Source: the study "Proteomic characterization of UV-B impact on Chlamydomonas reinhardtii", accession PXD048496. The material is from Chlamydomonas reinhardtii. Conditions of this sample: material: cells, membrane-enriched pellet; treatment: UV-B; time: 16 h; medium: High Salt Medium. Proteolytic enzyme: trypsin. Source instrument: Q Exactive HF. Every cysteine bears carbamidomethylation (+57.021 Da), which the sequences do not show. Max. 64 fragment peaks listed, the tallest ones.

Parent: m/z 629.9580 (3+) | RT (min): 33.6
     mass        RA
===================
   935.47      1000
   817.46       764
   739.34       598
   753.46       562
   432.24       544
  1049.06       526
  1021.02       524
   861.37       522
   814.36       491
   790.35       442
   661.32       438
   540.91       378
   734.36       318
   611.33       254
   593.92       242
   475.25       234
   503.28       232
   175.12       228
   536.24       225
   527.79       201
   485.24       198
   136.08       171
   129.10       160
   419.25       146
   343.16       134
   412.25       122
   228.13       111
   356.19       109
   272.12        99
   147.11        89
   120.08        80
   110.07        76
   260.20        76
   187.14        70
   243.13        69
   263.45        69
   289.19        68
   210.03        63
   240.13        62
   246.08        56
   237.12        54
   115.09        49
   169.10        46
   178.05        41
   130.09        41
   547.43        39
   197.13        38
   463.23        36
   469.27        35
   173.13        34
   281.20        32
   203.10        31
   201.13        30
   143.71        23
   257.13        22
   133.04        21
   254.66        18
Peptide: AAEAEAAAEAAAAEADGEAAK
Conf.: highly likely
Close rivals: n/a
Modifications: none
Cleavages seen: 8 of 20
From protein: Uncharacterized protein (CHLRE_13g562750v5, A0A2K3CZ18)
Position in protein: 547-567
Taxon: Chlamydomonas reinhardtii
What each peak is: a2 at 115.09, y1-H2O at 129.10, y1-NH3 at 130.09, y1 at 147.11, b3 at 272.12, y3 at 289.19, b4 at 343.16, y5 at 475.25, y7 at 661.32, y8 at 790.35, b9 at 814.36